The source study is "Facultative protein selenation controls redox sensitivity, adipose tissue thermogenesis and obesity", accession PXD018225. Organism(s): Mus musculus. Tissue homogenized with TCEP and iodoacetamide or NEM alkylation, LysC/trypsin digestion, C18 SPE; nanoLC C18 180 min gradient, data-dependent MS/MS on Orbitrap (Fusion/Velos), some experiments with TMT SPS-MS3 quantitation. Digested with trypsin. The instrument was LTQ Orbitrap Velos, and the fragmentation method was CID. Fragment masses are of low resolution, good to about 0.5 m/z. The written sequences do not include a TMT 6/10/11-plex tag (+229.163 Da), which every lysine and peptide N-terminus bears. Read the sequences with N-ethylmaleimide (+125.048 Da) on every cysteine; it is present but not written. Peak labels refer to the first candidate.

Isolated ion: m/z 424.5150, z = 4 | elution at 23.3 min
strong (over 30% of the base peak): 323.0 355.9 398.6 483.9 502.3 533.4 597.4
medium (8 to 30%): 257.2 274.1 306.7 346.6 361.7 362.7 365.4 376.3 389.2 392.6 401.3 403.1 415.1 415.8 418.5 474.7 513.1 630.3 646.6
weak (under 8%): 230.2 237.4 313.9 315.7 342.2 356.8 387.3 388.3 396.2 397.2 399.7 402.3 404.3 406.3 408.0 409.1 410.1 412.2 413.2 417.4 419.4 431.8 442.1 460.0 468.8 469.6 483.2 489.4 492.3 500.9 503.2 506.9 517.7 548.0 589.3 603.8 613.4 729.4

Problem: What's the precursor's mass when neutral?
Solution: Applying (m/z − 1.00728) × 4 yields 1694.031 Da.

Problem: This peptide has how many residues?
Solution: It has 10 residues.

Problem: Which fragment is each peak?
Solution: [(274.1, "y2 +VR"), (403.1, "y3 +E"), (502.3, "y4 +V"), (630.3, "y5 +Q"), (729.4, "y6 +V"), (365.4, "y6 2+"), (483.9, "b4 2+"), (533.4, "b5 2+ +V"), (355.9, "b5 3+"), (597.4, "b6 2+ +Q"), (398.6, "b6 3+"), (257.2, "y2-NH3"), (306.7, "y5-H2O 2+"), (474.7, "b8 3+ or b4-H2O 2+"), (404.3, "y3 M+1"), (503.2, "y4 M+1")]

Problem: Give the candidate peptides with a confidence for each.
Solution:
- KHLEVQVEVR (confidence 0.99)

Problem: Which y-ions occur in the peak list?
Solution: y2, y3, y4, y5 and y6.